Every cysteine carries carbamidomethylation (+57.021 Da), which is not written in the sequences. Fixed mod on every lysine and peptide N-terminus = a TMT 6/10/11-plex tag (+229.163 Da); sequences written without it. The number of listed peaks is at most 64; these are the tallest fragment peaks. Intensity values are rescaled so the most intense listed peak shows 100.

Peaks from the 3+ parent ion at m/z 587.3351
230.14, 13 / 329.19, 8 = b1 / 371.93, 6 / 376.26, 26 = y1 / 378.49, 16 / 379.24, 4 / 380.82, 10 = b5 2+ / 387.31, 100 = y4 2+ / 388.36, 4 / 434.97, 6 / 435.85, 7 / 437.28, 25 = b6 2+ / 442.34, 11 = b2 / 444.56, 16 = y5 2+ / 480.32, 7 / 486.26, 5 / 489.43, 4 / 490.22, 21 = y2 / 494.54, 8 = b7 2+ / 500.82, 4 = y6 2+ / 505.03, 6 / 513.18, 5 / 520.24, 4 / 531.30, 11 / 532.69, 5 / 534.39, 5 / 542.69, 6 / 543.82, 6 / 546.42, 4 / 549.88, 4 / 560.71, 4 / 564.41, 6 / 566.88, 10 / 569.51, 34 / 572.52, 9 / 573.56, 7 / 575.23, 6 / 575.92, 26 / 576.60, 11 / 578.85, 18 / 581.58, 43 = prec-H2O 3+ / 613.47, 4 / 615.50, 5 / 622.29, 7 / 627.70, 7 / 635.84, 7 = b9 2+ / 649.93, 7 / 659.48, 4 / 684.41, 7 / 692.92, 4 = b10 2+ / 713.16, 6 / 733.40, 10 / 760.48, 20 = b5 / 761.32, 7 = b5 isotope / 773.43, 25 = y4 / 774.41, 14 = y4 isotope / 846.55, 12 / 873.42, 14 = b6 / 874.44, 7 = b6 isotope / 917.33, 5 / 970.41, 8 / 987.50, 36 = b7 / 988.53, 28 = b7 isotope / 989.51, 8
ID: VLCSALNPWNK
Assignment confidence: secure, 99%
Chemical formula: C74[13C]8H132N18[15N]2O20S; Theoretical neutral mass: 1758.9857 Da; Share of listed intensity explained: 55%; Bonds covered: 7 of 10; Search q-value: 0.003; Protein match: 4-hydroxyphenylpyruvate dioxygenase (Hpd, P32755); Protein's organism: Rattus norvegicus; Precursor neutral mass: 1758.983 Da; Peptide ends: one end was not made by the enzyme; Stretches of unproven order: C3-A5, P8-W9

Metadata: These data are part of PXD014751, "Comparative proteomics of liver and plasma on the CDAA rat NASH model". The biological material was derived from Rattus norvegicus. Liver homogenised, or plasma depleted of six abundant proteins; SDS denaturation, TCEP/iodoacetamide, acetone precipitation, trypsin/LysC digest, TMT labelling, high-pH reversed-phase fractionation into 8 fractions; nanoLC C18 75 cm, Orbitrap Fusion Lumos SPS-MS3. Sample details: strain: Han Wistar (RjHan:WI); time: 12 weeks on diet; diet: CDAA and CSAA animals mixed in one TMT plex. The digest was prepared with trypsin. Recorded with CID fragmentation (instrument: Orbitrap Fusion Lumos). Fragments were measured at unit resolution, so match them within 0.5 m/z.